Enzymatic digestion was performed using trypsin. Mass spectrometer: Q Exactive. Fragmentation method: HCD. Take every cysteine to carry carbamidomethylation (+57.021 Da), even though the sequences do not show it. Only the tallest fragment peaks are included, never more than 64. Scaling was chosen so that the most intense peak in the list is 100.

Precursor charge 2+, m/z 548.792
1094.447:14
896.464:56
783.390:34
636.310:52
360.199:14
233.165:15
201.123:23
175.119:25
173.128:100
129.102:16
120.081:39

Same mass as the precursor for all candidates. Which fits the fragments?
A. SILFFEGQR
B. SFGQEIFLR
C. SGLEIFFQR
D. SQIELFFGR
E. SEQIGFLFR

A

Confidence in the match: very high, 99%
Ion assignments: a2 = 173.128 | y7 = 896.464 | y5 = 636.310 | imm F = 120.081 | y1 = 175.119 | b2 = 201.123 | y3 = 360.199